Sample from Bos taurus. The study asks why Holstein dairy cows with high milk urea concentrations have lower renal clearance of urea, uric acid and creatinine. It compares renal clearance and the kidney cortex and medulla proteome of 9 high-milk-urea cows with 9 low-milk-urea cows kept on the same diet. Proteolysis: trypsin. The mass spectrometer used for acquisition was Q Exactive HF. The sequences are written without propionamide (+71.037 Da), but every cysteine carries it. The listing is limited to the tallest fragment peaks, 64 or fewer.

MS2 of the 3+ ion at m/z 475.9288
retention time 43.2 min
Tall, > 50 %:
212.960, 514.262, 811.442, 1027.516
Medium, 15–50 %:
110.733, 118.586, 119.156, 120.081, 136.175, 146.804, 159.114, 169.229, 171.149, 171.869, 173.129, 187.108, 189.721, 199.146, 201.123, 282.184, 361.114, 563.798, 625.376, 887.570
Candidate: LSVVSEGESHLLR (prob. 0.90)
Monoisotopic mass: 1424.7623 Da | Intensity explained: 55% | From protein: PDZ and LIM domain protein 2 (PDLIM2, Q3T0C8) | Neutral mass: 1424.765 Da
Peak labels:
| m/z | ion |
|---|---|
| 625.376 | y5+ |
| 811.442 | y7+ |
| 1027.516 | y9+ |
| 514.262 | y9++ |
| 563.798 | y10++ |
| 201.123 | b2+ |
| 282.184 | b3-H2O+ |
| 173.129 | a2+ |
| 159.114 | internal SV-CO |
| 187.108 | internal SV |